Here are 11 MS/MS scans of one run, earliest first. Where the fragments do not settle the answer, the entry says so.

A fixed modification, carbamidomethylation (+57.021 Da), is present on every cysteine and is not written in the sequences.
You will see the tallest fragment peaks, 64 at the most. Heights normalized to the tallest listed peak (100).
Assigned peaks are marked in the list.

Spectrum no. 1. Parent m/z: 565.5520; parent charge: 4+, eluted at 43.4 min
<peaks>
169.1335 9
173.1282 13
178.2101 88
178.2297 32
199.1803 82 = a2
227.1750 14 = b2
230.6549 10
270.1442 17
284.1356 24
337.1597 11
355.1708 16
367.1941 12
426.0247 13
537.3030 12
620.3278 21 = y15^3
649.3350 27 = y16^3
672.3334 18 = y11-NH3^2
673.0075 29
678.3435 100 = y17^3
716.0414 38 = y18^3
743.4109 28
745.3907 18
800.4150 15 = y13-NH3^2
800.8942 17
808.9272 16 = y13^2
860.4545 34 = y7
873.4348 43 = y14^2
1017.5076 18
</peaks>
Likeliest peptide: IISSIEQKEENKGGEDK(gg)LK (confidence 0.75); IISSIEQK(gg)EENKGGEDKLK (confidence 0.05)

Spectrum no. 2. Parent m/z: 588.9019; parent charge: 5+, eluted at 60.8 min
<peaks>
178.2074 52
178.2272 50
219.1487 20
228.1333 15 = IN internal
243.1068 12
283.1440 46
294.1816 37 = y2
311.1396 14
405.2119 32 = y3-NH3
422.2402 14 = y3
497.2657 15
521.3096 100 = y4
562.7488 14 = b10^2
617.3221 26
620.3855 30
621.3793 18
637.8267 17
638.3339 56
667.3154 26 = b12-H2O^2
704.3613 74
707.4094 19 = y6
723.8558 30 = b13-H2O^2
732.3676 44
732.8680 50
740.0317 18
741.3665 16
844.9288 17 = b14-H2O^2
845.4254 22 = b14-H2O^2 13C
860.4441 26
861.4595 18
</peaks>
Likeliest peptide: EGVKTENNDHINLK(gg)VAGQDGSVVQFK (confidence 0.80); EGVK(gg)TENNDHINLKVAGQDGSVVQFK (confidence 0.10)
Species: Homo sapiens

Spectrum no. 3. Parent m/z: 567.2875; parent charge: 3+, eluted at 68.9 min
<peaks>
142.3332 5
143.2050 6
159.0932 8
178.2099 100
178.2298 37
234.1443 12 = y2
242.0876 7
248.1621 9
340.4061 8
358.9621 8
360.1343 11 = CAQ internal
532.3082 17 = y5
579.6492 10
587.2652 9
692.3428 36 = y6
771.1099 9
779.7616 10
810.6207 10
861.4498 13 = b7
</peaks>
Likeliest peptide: VK(gg)LSDFGFCAQVSK (confidence 0.90)
Modified residues: a diglycine remnant of ubiquitin on K2; Theoretical neutral mass: 1698.8399 Da; Explained intensity: 27%; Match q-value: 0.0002; Species: Homo sapiens; Residues the ladder does not order: V1-G7, A10-V12, S13-K14

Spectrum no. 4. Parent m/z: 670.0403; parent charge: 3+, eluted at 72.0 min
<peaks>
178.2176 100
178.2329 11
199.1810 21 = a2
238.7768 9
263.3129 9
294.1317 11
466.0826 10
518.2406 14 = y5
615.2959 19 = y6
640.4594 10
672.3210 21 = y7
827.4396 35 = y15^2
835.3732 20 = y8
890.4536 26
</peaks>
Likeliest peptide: LLQPPK(gg)GVLLYGPPGCGK (confidence 0.90)
Modified residues: a diglycine remnant of ubiquitin on K6; Theoretical neutral mass: 2007.0976 Da; Explained intensity: 41%; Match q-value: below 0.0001; Species: Homo sapiens; Residues the ladder does not order: L1-Q3, P4-L10, P14-K18

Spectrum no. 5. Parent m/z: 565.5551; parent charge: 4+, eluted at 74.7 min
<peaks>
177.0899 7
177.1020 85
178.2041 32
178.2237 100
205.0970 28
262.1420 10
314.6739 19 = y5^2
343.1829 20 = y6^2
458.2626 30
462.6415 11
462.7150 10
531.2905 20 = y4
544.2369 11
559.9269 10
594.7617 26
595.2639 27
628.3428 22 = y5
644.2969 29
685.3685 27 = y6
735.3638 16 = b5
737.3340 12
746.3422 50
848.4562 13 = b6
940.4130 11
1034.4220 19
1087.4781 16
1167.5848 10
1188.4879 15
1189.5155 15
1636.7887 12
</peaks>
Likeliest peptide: YK(gg)ITDIIGKEEGIGPENLR (confidence 0.85)
Modified residues: a diglycine remnant of ubiquitin on K2; Theoretical neutral mass: 2258.1907 Da; Explained intensity: 19%; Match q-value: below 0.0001; Species: Homo sapiens; Residues the ladder does not order: Y1-D5, I7-I13, E16-R19

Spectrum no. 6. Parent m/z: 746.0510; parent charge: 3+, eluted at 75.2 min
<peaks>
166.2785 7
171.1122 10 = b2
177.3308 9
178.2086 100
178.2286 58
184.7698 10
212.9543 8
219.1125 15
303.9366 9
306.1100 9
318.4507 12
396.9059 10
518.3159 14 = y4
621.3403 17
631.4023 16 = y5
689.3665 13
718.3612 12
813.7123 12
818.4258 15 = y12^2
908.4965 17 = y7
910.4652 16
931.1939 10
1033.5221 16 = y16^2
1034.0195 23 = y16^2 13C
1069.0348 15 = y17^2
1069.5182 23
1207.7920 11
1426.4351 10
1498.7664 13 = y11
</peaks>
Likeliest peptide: VADMALHYANK(gg)YNIMLVR (confidence 0.90)
Modified residues: a diglycine remnant of ubiquitin on K11; Theoretical neutral mass: 2235.1293 Da; Explained intensity: 27%; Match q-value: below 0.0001; Species: Homo sapiens; Residues the ladder does not order: D3-L6, Y8-K11, Y12-N13, M15-R18

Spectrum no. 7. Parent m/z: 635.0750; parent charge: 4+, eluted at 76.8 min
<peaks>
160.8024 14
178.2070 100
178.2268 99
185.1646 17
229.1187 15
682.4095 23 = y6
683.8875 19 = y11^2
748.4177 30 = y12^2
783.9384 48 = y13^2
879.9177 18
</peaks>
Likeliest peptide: QDLPNAM(ox)NAAEITDK(gg)LGLHSLR (confidence 0.60)

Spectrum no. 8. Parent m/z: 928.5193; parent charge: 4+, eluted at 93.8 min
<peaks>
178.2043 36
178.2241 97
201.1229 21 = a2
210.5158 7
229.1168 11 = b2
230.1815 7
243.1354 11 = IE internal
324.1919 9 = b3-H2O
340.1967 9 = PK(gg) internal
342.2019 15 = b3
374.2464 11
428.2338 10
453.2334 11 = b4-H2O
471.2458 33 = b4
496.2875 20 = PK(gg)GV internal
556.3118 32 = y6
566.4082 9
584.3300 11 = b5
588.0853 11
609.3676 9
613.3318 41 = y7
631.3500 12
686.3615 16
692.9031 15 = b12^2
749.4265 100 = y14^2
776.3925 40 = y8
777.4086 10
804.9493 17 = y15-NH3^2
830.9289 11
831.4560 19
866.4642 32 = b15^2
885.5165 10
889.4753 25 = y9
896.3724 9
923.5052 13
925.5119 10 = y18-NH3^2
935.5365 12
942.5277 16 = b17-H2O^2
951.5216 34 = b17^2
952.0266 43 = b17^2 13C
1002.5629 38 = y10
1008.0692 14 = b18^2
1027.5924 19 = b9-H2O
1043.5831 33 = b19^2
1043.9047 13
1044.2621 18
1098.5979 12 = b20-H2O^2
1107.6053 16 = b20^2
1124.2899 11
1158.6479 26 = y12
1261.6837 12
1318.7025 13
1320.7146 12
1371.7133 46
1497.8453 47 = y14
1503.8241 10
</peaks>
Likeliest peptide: EVIELPVKHPELFEALGIAQPK(gg)GVLLYGPPGTGK (confidence 0.90)
Modified residues: a diglycine remnant of ubiquitin on K22; Theoretical neutral mass: 3710.0447 Da; Explained intensity: 63%; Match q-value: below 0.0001; Species: Homo sapiens; Residues the ladder does not order: E1-V2, P6-L12, F13-A15, L16-G17, P21-K22, G23-V24, P29-K34

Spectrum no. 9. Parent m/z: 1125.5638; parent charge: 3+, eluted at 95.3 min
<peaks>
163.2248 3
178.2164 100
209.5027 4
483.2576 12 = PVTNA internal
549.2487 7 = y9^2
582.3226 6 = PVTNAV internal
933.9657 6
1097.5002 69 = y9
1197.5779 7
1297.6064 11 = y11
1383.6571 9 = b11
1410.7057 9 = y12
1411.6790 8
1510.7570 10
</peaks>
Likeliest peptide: MK(gg)EIAEAYLGYPVTNAVITVPAYFNDSQR (confidence 0.60)

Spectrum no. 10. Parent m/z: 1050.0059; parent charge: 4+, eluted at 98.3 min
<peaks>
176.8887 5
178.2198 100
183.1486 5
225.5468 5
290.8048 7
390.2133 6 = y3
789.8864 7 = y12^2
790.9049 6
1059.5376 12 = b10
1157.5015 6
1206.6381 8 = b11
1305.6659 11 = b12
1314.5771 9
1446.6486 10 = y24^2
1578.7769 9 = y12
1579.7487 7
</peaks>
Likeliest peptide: KIGYNPDTVAFVPISGWNGDNMLEPSANM(ox)PWFK(gg)GWK (confidence 0.50); KIGYNPDTVAFVPISGWNGDNM(ox)LEPSANMPWFK(gg)GWK (confidence 0.05)

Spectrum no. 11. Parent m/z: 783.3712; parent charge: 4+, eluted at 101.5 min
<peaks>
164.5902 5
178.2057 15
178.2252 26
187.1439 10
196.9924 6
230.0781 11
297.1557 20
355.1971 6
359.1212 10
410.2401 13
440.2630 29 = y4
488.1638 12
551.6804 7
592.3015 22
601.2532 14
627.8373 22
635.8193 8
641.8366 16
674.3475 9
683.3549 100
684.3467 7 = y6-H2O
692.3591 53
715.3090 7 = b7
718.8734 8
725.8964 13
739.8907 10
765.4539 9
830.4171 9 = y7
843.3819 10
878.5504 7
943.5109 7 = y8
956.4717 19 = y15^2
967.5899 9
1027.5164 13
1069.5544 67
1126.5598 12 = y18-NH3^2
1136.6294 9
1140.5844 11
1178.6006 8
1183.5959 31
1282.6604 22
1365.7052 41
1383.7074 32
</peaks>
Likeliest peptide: CGNQAAIM(ox)ELDDTLK(gg)YSFLQFDPAPR (confidence 0.60)

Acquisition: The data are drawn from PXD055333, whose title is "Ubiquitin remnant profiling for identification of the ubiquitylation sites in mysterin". Sample organism: Homo sapiens. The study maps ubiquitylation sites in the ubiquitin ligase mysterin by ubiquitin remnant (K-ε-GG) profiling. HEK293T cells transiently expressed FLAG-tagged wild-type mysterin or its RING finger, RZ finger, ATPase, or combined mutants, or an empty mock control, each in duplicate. HEK293T lysates trypsin-digested; K-ε-GG ubiquitin remnant peptides enriched (PTMScan kit); EASY-nLC 1200 C18 120-min gradient; Orbitrap Fusion Lumos DDA, HCD 30%. The sample: strain: HEK293T; material: cells; genotype: mysterin RING finger and ATPase mutant (H4014N/K2426A/K2775A) overexpression; extract: K-ε-GG ubiquitin remnant peptide enrichment. Protease: trypsin. The spectra come from Orbitrap Fusion Lumos, and fragmentation was by HCD.